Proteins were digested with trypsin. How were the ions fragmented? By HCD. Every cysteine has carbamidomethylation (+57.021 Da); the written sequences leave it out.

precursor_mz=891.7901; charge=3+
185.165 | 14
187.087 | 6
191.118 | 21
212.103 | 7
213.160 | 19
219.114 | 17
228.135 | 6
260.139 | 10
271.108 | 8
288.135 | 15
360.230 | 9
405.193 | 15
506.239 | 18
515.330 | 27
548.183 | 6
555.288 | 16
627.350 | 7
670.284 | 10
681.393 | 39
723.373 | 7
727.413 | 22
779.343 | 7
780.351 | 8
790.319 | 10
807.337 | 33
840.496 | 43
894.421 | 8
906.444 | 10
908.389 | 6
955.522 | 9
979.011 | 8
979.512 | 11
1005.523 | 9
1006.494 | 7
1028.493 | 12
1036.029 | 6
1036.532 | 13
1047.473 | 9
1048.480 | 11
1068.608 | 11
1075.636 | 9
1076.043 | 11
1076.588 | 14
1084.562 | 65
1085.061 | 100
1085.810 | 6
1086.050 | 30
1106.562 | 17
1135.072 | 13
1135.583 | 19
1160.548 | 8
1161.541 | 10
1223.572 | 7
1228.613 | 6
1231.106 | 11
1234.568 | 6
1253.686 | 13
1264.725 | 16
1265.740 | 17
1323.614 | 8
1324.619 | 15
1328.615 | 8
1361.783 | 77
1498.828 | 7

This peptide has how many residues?
Length: 24 residues.

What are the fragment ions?
515.33 is y_4 | 727.41 is y_6 +PD | 840.50 is y_7 +L | 955.52 is y_8 +D | 1068.61 is y_9 +I | 1264.73 is y_11 +PV | 1361.78 is y_12 +P | 681.39 is y_12++ | 1498.83 is y_13 +H | 979.01 is y_18++ | 1036.03 is y_19++ +N | 1084.56 is y_20++ +P | 1135.07 is y_21++ +T | 219.11 is b_2 +AF | 405.19 is b_3 +W | 506.24 is b_4 +T | 1076.04 is y_20-NH3++ | 191.12 is a_2 | 185.17 is VI-CO internal | 212.10 is PN internal | 213.16 is VI internal | 228.14 is VQ internal | 260.14 is WT-CO internal | 288.14 is WT internal | 979.51 is y_18++ isotope | 1036.53 is y_19++ isotope | 1085.06 is y_20++ isotope | 1135.58 is y_21++ isotope

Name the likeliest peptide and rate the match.
AFWTPNGSAENHPPVIDLPDVQLR - 99%

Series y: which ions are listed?
y4, y6, y7, y8, y9, y11, y12, y13, y18, y19, y20 and y21.

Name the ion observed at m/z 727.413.
m/z 727.413 is y_6: the last 6 residues (PDVQLR), charge 1+.